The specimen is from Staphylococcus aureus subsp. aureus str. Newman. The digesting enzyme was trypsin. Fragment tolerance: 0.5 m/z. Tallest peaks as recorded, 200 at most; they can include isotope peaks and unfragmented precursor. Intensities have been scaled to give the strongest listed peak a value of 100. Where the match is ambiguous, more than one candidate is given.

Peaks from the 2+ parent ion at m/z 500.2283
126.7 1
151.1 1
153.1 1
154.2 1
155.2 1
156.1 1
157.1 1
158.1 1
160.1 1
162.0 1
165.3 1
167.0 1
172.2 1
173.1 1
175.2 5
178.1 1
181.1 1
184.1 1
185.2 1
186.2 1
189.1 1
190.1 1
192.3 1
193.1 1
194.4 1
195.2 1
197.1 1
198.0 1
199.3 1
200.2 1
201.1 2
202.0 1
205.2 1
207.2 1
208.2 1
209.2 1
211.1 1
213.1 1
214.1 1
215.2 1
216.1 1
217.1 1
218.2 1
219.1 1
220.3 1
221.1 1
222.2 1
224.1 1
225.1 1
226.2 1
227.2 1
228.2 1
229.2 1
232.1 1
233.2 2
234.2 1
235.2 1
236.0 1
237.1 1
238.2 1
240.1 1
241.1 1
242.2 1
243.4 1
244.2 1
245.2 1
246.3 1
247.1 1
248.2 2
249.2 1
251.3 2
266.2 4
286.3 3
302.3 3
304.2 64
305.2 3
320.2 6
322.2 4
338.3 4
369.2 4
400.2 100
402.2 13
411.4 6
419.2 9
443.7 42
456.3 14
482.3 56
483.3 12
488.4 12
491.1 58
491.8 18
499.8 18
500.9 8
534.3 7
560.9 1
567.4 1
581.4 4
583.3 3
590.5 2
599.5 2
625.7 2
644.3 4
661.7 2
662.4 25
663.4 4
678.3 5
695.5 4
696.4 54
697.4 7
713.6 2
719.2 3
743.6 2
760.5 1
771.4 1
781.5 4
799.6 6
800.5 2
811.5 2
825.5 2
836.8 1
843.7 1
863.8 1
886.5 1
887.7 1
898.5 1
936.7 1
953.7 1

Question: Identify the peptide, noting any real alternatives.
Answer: ISHQDDER
ID confidence: 0.99

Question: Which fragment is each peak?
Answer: 400.2 y6^2, 304.2 y2, 491.1 p-H2O^2, 696.4 b6, 443.7 y7^2, 662.4 y5, 402.2 y3-NH3, 419.2 y3, 697.4 b6 isotope, 534.3 y4, 799.6 y6, 320.2 b3-H2O, 678.3 b6-H2O, 175.2 y1, 644.3 y5-H2O, 581.4 b5, 338.3 b3, 781.5 y6-H2O, 663.4 y5 isotope, 286.3 y2-H2O, 201.1 b2, 800.5 y6 isotope

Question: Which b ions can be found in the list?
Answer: b2, b3, b5 and b6.